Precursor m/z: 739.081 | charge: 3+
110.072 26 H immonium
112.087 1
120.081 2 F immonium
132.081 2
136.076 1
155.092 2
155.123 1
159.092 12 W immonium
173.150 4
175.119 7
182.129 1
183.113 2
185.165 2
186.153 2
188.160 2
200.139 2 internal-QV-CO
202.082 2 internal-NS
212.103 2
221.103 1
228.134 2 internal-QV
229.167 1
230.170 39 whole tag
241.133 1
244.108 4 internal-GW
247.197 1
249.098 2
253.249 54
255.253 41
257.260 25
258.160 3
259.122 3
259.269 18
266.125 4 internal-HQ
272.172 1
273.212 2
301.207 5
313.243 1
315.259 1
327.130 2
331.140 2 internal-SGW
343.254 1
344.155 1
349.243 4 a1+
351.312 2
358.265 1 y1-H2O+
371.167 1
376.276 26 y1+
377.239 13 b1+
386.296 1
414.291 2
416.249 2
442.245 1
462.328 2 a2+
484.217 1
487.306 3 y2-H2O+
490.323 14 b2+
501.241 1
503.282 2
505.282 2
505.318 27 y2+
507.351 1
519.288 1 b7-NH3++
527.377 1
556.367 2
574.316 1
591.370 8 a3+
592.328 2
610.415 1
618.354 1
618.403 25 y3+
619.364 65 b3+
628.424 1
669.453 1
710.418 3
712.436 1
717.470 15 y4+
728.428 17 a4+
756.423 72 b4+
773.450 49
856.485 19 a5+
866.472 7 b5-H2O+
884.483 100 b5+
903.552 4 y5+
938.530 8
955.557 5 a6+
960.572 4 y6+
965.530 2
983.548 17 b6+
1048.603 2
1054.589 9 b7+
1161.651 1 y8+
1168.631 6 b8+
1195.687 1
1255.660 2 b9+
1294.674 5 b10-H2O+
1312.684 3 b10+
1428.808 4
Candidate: [+229.1629]-FLEHQVANSGWVIEK[+229.1629]
Est. probability: 0.99
PTMs: a TMT 6/10/11-plex tag on the N-terminus and a TMT 6/10/11-plex tag on K15
Monoisotopic mass: 2214.2203 Da
Share of listed intensity explained: 66%
Cleavages seen: 14 of 14
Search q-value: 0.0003

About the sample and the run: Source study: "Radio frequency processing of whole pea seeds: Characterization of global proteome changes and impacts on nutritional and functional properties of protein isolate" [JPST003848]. organism=Lathyrus oleraceus subsp. oleraceus. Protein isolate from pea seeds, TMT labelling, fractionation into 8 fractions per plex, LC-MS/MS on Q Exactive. Sample details: material: seed protein isolate. enzyme=trypsin. Which instrument? Q Exactive.